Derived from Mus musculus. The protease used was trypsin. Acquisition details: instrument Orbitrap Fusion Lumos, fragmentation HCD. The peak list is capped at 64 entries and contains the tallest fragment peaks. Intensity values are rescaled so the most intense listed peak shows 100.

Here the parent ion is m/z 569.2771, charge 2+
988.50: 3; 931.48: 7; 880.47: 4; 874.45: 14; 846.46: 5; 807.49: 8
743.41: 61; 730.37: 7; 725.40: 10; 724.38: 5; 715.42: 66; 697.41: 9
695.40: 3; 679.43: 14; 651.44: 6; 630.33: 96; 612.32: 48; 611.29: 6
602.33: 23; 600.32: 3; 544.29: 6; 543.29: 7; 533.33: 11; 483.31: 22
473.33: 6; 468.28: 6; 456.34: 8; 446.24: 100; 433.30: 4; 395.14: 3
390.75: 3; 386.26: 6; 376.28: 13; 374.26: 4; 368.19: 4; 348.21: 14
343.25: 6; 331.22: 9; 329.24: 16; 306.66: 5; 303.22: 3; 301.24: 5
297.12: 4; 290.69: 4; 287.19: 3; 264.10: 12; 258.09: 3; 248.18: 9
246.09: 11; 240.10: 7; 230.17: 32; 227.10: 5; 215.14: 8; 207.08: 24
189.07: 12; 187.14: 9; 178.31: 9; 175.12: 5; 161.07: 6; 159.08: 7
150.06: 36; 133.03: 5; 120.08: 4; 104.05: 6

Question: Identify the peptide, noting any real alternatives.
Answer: [TMT6plex]-TDPSIMGGM
Match confidence: 99%

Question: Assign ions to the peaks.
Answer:
150.06 y1
207.08 y2
264.10 y3
395.14 y4
331.22 b1
446.24 b2
543.29 b3
630.33 b4
743.41 b5
874.45 b6
931.48 b7
988.50 b8
189.07 y2-H2O
246.09 y3-H2O
612.32 b4-H2O
725.40 b5-H2O
303.22 a1
602.33 a4
715.42 a5
846.46 a6
104.05 imm. M
230.17 intact tag

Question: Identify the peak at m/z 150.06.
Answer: Ion y1 is the peak at m/z 150.06: the last residue (M), charge 1+.

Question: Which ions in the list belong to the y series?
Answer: y1, y2, y3 and y4.

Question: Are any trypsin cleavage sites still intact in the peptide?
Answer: No missed cleavages.

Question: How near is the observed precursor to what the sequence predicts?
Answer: Calculation gives m/z 569.2777, hence an error of -1.1 ppm.